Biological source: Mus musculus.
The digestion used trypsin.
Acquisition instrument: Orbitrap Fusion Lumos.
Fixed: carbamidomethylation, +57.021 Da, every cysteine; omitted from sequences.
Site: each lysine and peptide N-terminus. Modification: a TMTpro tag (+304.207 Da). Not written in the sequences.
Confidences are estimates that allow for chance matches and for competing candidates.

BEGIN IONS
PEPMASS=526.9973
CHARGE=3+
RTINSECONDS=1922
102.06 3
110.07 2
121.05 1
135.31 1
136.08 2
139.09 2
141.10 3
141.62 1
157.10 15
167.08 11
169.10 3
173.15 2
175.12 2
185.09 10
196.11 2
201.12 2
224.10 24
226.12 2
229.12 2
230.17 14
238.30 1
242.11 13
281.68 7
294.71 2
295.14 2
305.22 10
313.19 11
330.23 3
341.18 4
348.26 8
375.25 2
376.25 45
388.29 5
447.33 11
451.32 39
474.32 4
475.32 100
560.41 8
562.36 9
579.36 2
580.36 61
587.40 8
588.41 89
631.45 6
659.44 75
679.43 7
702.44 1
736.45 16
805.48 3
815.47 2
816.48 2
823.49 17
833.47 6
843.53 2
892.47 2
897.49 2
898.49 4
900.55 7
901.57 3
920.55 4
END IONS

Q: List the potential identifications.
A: AVIAPSGVEK, probability 0.99

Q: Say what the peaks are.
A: {"imm. E": 102.06, "internal AP-28": 141.10, "internal GV": 157.10, "internal PS-18": 167.08, "internal AP": 169.10, "internal PS": 185.09, "internal VE-28": 201.12, "internal PSG-18": 224.10, "internal VE": 229.12, "internal PSG": 242.11, "y2-18(2+)": 281.68, "cleaved tag": 305.22, "internal PSGV": 341.18, "a1": 348.26, "b1": 376.25, "a2": 447.33, "y1": 451.32, "b2": 475.32, "a3": 560.41, "y2-18": 562.36, "y2": 580.36, "b3": 588.41, "a4": 631.45, "b4": 659.44, "y3": 679.43, "y4": 736.45, "y5-18": 805.48, "y5": 823.49, "b6": 843.53, "b7": 900.55}